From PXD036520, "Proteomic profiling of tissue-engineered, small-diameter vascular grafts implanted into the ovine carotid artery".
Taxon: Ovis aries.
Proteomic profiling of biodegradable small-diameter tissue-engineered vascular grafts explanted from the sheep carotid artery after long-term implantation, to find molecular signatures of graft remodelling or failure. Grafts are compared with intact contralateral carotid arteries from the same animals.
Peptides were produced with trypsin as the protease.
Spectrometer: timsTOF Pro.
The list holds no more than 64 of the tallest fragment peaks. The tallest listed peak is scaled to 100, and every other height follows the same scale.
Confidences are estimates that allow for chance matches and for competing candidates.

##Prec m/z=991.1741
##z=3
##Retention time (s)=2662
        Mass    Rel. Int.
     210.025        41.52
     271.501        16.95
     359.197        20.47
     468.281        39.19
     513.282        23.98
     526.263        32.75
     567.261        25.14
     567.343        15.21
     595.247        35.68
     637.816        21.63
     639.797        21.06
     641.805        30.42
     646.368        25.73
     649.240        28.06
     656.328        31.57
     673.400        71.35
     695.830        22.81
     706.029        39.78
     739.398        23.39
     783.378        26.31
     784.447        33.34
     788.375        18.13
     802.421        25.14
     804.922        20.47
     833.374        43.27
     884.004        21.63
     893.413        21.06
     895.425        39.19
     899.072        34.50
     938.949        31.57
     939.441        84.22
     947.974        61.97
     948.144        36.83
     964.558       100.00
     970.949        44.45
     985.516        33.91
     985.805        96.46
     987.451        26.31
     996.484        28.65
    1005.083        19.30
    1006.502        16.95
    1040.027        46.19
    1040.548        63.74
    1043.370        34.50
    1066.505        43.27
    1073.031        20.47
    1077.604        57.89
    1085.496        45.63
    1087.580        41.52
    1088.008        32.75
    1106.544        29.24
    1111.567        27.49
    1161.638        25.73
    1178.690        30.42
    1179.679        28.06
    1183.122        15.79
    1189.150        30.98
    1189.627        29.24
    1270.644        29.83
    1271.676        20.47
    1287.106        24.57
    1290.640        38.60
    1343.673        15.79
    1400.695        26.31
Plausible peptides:
1. ASC(+57.02)LYGQLPKFQDGDLTLYQSNAILR | probable
Modifications: carbamidomethylation on C3
Formula: C132H207N35O41S
Precursor error: +3.2 ppm
Cleavages seen: 7 of 25
Observed mass: 2970.500 Da
Interpreted peaks: 595.247 -> b5 | 646.368 -> y11(2+) | 673.400 -> y6 | 783.378 -> b14(2+) | 893.413 -> b8 | 938.949 -> b17-H2O(2+) | 939.441 -> b17-NH3(2+) | 1040.027 -> y18(2+) | 1077.604 -> y9 | 1087.580 -> y19-H2O(2+) | 1161.638 -> y10-NH3 | 1189.150 -> y21(2+) | 1270.644 -> y22(2+)